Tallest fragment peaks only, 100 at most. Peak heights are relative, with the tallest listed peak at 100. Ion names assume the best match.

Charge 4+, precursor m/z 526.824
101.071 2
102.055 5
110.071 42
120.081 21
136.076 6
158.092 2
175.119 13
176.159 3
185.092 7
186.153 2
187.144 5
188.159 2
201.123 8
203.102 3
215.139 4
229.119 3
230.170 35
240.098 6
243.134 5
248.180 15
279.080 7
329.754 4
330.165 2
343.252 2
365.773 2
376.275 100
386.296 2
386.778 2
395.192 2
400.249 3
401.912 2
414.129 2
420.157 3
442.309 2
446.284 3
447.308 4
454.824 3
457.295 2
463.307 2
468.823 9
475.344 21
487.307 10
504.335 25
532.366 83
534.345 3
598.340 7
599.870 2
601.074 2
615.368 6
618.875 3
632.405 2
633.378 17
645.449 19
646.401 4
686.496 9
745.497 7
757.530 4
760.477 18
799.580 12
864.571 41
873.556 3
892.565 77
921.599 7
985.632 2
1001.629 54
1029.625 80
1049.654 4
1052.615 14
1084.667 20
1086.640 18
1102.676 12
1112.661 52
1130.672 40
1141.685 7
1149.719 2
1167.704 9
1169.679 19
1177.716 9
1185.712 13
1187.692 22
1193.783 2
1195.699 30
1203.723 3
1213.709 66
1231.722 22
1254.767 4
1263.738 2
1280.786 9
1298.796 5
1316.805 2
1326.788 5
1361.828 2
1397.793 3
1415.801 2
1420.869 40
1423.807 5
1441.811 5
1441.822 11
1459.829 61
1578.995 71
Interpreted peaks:
y_1 +K[TMT6plex]	376.275
y_2 +V	475.344
y_3 +G	532.366
y_4 +I	645.449
y_5 +D	760.477
y_6 +I	873.556
b_3 +[TMT6plex]-TK[TMT6plex]G	745.497
b_4 +F	892.565
b_5 +H	1029.625
b_6 +T	1130.672
b_7 +T	1231.722
b_9 +ID	1459.829
b_6-H2O	1112.661
b_7-H2O	1213.709
b_8-H2O	1326.788
b_9-H2O	1441.822
a_4	864.571
a_5	1001.629
a_6	1102.676
a_7	1203.723
int TT-H2O	185.092
int TI-CO	187.144
int ID-CO	201.123
int TT	203.102
int TI	215.139
int ID	229.119
int TID	330.165
imm. H	110.071
imm. F	120.081
tag ion	230.170
Candidate: [TMT6plex]-TK[TMT6plex]GFHTTIDIGVK[TMT6plex] [99%]
PTMs: a TMT 6/10/11-plex tag on the N-terminus, a TMT 6/10/11-plex tag on K2 and a TMT 6/10/11-plex tag on K13
Calculated monoisotopic mass: 2103.2661 Da
Backbone bonds with an ion: 10 of 12
Protein's organism: Homo sapiens
Measured neutral mass: 2103.267 Da
Stretches of unproven order: T1-G3

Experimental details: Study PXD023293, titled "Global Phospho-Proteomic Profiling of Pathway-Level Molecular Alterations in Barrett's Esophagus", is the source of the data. Organism: Homo sapiens. Recorded for this sample: material: esophageal biopsy; multiplexed: Barrett's esophagus, paired adjacent normal and non-Barrett's control biopsies. The protease used was trypsin. The measurements were made on Q Exactive HF-X. Peaks come from MaxQuant's processed lists, in which most multiply charged fragments are given as 1+.